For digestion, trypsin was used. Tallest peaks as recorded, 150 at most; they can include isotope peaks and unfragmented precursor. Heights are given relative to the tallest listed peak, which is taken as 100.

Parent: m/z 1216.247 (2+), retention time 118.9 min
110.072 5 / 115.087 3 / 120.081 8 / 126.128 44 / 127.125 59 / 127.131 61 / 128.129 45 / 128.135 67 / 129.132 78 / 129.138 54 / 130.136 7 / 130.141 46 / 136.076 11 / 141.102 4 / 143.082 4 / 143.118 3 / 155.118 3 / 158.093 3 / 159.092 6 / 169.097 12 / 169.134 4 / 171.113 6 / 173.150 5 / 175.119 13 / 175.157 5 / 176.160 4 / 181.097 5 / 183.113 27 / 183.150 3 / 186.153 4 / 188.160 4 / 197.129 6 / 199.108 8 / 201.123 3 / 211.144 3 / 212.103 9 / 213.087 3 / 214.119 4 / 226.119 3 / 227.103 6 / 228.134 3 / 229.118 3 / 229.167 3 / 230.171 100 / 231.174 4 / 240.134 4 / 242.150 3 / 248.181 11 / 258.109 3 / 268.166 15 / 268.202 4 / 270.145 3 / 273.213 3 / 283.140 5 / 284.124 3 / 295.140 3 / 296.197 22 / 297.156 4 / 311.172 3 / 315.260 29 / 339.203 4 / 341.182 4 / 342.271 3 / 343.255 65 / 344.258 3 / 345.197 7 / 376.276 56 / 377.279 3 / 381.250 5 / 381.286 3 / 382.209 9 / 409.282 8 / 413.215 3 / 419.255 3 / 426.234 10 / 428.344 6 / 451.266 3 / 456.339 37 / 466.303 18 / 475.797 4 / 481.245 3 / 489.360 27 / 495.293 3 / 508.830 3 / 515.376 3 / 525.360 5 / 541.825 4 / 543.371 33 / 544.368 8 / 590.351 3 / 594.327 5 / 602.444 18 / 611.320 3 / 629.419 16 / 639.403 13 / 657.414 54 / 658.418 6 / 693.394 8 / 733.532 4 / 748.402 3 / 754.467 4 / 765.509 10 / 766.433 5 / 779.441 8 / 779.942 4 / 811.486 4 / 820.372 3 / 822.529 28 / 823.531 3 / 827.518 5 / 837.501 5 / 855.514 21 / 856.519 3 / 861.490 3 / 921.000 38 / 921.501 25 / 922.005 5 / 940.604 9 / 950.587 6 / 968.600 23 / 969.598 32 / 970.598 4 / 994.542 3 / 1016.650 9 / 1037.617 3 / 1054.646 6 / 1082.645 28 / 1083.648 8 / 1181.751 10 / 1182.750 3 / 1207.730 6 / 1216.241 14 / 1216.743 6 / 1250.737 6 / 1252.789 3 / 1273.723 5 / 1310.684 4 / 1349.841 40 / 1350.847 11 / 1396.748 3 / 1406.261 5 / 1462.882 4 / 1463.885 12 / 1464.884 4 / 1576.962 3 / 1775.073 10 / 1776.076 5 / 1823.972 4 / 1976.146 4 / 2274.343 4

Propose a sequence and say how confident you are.
[TMT6plex]-IISNPTLNPAVIFGYLLK[TMT6plex], probability 0.99

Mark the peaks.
[(120.08, "F immonium"), (126.13, "tag reporter"), (127.13, "tag reporter"), (127.13, "tag reporter"), (128.13, "tag reporter"), (128.14, "tag reporter"), (129.13, "tag reporter"), (129.14, "tag reporter"), (130.14, "tag reporter"), (130.14, "tag reporter"), (136.08, "Y immonium"), (141.10, "internal-PA-CO"), (143.12, "internal-AV-CO"), (169.10, "internal-PA"), (171.11, "internal-AV"), (181.10, "internal-PT-H2O"), (183.11, "internal-IS-H2O"), (199.11, "internal-PT"), (201.12, "internal-IS"), (212.10, "internal-NP"), (228.13, "internal-LN"), (230.17, "cleaved tag"), (231.17, "cleaved tag isotope"), (268.17, "internal-PAV"), (283.14, "internal-NPA"), (315.26, "a1"), (343.26, "b1"), (344.26, "b1 isotope"), (376.28, "y1"), (377.28, "y1 isotope"), (381.25, "internal-PAVI"), (382.21, "internal-NPAV"), (426.23, "internal-NPTL"), (428.34, "a2"), (456.34, "b2"), (481.25, "internal-IFGY"), (489.36, "y2"), (515.38, "a3"), (525.36, "b3-H2O"), (543.37, "b3"), (594.33, "internal-PTLNPA"), (602.44, "y3"), (629.42, "a4"), (639.40, "b4-H2O"), (657.41, "b4"), (658.42, "b4 isotope"), (754.47, "b5"), (765.51, "y4"), (822.53, "y5"), (823.53, "y5 isotope"), (827.52, "a6"), (837.50, "b6-H2O"), (855.51, "b6"), (856.52, "b6 isotope"), (940.60, "a7"), (950.59, "b7-H2O"), (968.60, "b7"), (969.60, "y6"), (970.60, "y6 isotope"), (1054.65, "a8"), (1082.65, "b8"), (1083.65, "b8 isotope"), (1181.75, "y8"), (1182.75, "y8 isotope"), (1207.73, "prec-NH3++"), (1216.24, "prec++"), (1216.74, "prec++ isotope"), (1250.74, "b10"), (1252.79, "y9"), (1349.84, "y10"), (1350.85, "y10 isotope"), (1462.88, "b12"), (1463.89, "y11"), (1464.88, "y11 isotope"), (1576.96, "y12"), (1775.07, "y14"), (1776.08, "y14 isotope"), (1976.15, "y16")]

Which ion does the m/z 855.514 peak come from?
The peak at m/z 855.514 is assigned to b6, which represents the first 6 residues (IISNPT), charge 1+.

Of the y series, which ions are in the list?
y1, y2, y3, y4, y5, y6, y8, y9, y10, y11, y12, y14 and y16.

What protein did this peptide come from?
Photosystem II CP43 reaction center protein (psbC, P11004), residues 186 to 203; the same sequence is also encoded elsewhere (other genes: 1).

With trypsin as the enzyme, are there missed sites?
No.